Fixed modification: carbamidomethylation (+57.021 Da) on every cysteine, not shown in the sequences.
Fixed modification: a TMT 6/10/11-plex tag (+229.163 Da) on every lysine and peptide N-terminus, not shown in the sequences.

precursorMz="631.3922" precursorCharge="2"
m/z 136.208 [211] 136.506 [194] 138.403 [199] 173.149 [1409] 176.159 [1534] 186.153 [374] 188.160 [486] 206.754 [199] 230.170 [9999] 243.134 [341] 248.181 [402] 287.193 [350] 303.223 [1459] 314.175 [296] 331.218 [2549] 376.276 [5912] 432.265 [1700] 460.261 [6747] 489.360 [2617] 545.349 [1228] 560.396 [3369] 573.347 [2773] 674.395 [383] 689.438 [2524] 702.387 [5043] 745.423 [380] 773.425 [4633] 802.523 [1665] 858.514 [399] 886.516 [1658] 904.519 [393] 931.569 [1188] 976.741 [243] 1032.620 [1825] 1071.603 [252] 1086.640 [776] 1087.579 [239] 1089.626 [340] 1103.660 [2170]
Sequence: TEIEALK (favoured, 80%); alternatively TELEALK (outside chance, 15%)
I/L variants: identical fragment masses.
Precursor neutral mass: 1260.770 Da
Peak assignments (first sequence): 376.276 = y1; 489.360 = y2; 560.396 = y3; 689.438 = y4; 802.523 = y5; 931.569 = y6; 331.218 = b1; 460.261 = b2; 573.347 = b3; 702.387 = b4; 773.425 = b5; 886.516 = b6; 303.223 = a1; 432.265 = a2; 545.349 = a3; 674.395 = a4; 858.514 = a6; 243.134 = internal EI; 230.170 = cleaved tag

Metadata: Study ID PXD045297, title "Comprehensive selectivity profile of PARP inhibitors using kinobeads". The sample material stems from Homo sapiens. Sample details: material: lysate mix of HEK293, K-562, HepG2 cells and placenta; method: kinobeads pull-down, TMT labelled. Enzymatic digestion was performed using trypsin.